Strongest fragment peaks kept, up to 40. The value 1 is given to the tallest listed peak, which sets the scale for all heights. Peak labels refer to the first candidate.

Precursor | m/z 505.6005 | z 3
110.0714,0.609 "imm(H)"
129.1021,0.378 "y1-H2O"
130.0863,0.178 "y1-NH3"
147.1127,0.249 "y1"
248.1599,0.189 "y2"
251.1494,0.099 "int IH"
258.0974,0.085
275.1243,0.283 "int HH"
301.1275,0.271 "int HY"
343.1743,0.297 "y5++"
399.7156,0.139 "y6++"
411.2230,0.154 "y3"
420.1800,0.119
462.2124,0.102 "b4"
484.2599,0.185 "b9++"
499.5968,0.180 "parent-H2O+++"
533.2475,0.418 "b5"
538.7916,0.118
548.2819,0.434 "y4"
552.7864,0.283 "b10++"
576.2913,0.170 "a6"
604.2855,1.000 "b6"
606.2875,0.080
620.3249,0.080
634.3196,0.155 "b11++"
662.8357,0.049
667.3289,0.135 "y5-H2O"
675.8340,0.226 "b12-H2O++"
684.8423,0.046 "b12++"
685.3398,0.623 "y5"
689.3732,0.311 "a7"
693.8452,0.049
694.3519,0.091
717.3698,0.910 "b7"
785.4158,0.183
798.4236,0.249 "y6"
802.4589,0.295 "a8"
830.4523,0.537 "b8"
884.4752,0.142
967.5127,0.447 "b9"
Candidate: RMSSAALIHHYTK
How sure: 0.99
Could also be: -
Calculated monoisotopic mass: 1513.7824 Da
Mass error: -1.8 ppm
Intensity explained: 91%
Protein: 4-hydroxy-2-oxoglutarate aldolase, mitochondrial (HOGA1, Q86XE5)
Location: 144-156
Residues whose order the peaks leave open: R1-S4

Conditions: The biological material was derived from Homo sapiens. Fragmentation method: HCD.